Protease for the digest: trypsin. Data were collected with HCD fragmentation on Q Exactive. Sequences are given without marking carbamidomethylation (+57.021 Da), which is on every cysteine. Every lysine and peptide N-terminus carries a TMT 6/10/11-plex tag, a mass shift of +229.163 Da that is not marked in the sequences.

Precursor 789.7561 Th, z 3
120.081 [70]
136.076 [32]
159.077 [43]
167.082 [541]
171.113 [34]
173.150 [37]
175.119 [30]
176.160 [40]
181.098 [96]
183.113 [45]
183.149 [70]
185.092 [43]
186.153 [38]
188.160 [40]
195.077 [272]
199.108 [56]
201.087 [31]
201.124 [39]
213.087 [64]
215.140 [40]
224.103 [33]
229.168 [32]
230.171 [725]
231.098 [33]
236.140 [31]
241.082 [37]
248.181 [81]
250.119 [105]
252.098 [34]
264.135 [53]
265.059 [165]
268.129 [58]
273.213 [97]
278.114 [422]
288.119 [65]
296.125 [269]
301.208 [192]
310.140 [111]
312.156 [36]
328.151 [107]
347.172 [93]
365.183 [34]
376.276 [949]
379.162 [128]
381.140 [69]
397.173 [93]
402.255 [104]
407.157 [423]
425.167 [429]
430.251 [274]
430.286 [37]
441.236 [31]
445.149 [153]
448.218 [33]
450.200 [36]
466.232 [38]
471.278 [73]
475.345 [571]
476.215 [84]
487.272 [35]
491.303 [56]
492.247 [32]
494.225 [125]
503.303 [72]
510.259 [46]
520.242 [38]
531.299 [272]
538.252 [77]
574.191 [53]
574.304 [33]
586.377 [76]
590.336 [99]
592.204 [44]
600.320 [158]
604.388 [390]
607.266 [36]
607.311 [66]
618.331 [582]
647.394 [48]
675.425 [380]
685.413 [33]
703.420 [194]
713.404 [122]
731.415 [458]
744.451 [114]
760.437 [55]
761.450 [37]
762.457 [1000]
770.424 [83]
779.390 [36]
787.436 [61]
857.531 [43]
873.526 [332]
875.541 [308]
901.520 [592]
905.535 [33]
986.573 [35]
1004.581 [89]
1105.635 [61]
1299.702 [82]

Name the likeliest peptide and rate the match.
AETSLGIPS(ph)PTEISAEVK, 0.98

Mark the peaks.
y1: 376.276
y2: 475.345
y3: 604.388
y4: 675.425
y5: 762.457
y6: 875.541
y7: 1004.581
y8: 1105.635
b1: 301.208
b2: 430.251
b3: 531.299
b4: 618.331
b5: 731.415
b7: 901.520
y3-H2O: 586.377
y5-H2O: 744.451
y6-H2O: 857.531
y7-H2O: 986.573
b4-H2O: 600.320
b5-H2O: 713.404
b6-H2O: 770.424
a1: 273.213
a2: 402.255
a3: 503.303
a4: 590.336
a5: 703.420
a7: 873.526
int(SA): 159.077
int(LG): 171.113
int(PT-H2O): 181.098
int(SL-H2O): 183.113
int(PT): 199.108
int(AE): 201.087
int(SL): 201.124
int(ET-H2O): 213.087
int(ET): 231.098
int(PS(ph)): 265.059
int(SAE): 288.119
int(PTE-H2O): 310.140
int(PTE): 328.151
int(PTEI): 441.236
int(PS(ph)PTE): 592.204
cleaved tag: 230.171